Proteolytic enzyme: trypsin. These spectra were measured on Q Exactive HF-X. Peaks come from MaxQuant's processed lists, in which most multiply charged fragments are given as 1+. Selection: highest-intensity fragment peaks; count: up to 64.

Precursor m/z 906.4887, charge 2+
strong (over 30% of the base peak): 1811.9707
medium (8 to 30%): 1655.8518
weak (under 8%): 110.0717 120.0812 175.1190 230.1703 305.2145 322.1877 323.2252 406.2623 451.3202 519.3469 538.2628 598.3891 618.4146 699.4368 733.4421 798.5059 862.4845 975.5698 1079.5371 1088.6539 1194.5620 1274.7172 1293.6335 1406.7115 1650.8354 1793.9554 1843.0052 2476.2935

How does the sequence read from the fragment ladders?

Taking the precursor at m/z 906.4887 with its charge of 2+, we get a neutral mass of 1810.963 Da.

y series, C-terminal end first, starting from the mass of water plus a proton (19.018):
y1 175.1190: +156.1012 = R
y2 322.1877: +147.0687 = F
y4 538.2628: +216.0751 = tentatively D + T, or E + S, order unknown
y ion 1079.5371: +541.2743 = a gap of unknown composition
y ion 1194.5620: +115.0249 = D
y ion 1293.6335: +99.0715 = V
y ion 1406.7115: +113.0780 = L/I
MH+ - last y ion: 405.26 = T with the terminal +304.21

b ladder as read from the N-terminus, with a proton (1.007) as the base:
b1 406.2623: +405.2550 = T with the terminal +304.21
b2 519.3469: +113.0846 = L/I
b3 618.4146: +99.0677 = V
b4 733.4421: +115.0275 = D
b5 862.4845: +129.0424 = E
b6 975.5698: +113.0853 = L/I
b7 1088.6539: +113.0841 = L/I
b ion 1274.7172: +186.0633 = tentatively W, or A + D, or E + G, order unknown

Together the steps give [TMTpro]-TLVDELL{186.0633}{216.0751}FR, with each open stretch written as its mass. L is written for L/I.

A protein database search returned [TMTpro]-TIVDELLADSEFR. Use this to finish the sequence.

The gap of 186.0633 is AD, calculated 186.064.
The gap of 216.0751 is SE, calculated 216.075.
Its calculated mass is 1810.964 Da, and the precursor gives 1810.963.

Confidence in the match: 0.99
Fragment matches: imm. F at 120.0812, y1+ at 175.1190, intact tag at 305.2145, y2+ at 322.1877, b1+ at 406.2623, b2+ at 519.3469, y4+ at 538.2628, b3+ at 618.4146, b4+ at 733.4421, b5+ at 862.4845, b6+ at 975.5698, y9+ at 1079.5371, b7+ at 1088.6539, y10+ at 1194.5620, b9+ at 1274.7172, y11+ at 1293.6335, y12+ at 1406.7115, prec+ at 1811.9707